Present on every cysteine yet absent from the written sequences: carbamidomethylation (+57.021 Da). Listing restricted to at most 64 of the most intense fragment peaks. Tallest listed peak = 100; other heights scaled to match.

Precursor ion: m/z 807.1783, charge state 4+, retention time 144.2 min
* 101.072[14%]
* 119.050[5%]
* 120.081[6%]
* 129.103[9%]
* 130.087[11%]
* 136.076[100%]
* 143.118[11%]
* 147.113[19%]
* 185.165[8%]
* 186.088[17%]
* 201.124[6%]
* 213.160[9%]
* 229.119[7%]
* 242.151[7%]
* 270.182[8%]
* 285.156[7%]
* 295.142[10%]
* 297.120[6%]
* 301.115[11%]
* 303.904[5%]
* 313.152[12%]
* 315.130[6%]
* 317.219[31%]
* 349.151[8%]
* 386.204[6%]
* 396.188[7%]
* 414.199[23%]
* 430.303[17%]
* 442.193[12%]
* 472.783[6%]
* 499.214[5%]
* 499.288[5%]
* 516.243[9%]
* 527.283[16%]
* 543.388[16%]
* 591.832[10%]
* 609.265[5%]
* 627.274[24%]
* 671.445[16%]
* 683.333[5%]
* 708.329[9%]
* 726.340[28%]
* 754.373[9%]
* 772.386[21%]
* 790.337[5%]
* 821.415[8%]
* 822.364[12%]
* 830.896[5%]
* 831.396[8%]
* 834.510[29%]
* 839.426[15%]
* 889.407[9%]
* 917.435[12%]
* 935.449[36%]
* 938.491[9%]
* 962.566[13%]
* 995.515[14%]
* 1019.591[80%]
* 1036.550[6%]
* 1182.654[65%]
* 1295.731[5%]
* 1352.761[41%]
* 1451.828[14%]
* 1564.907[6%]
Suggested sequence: LDGQISSAYPSQEGQVLVGIYGQYQLLGIK at M+1
Probability: 90%
Modified residues: none | Calculated monoisotopic mass: 3223.6765 Da | Bond coverage: 18 of 29 | Protein match: Pancreatic adenocarcinoma up-regulated factor (ZG16B, Q96DA0) | Protein positions: 112-141 | Order not shown by the fragments: L1-D2, G3-Q4, S6-A8, P10-V16, G28-I29
Peaks accounted for:
| m/z | ion |
|---|---|
| 147.113 | y1 |
| 317.219 | y3 |
| 430.303 | y4 |
| 543.388 | y5 |
| 671.445 | y6 |
| 834.510 | y7 |
| 962.566 | y8 |
| 1019.591 | y9 |
| 1182.654 | y10 |
| 591.832 | y10++ |
| 1295.731 | y11 |
| 1352.761 | y12 |
| 1451.828 | y13 |
| 1564.907 | y14 |
| 229.119 | b2 |
| 414.199 | b4 |
| 527.283 | b5 |
| 772.386 | b8 |
| 935.449 | b9 |
| 129.103 | y1-H2O |
| 130.087 | y1-NH3 |
| 396.188 | b4-H2O |
| 683.333 | b7-H2O |
| 754.373 | b8-H2O |
| 917.435 | b9-H2O |
| 201.124 | a2 |
| 386.204 | a4 |
| 499.288 | a5 |
| 185.165 | internal VL-CO |
| 186.088 | internal GQ |
| 213.160 | internal VL |
| 242.151 | internal QI |
| 270.182 | internal LVG |
| 285.156 | internal GQV |
| 295.142 | internal PSQ-H2O |
| 297.120 | internal QEG-H2O |
| 301.115 | internal DGQ |
| 313.152 | internal PSQ |
| 315.130 | internal QEG |
| 349.151 | internal YGQ |
| 442.193 | internal PSQE |
| 499.214 | internal PSQEG |
| 627.274 | internal PSQEGQ |
| 101.072 | Q immonium |
| 136.076 | Y immonium |

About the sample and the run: Sampled organism(s): Homo sapiens. Sample conditions: material: stimulated saliva; extract: LysC and trypsin digest; method: nano-LC C18 reversed phase, Q Exactive HF, top12 DDA HCD. The digest was prepared with trypsin. Precursors were fragmented using HCD.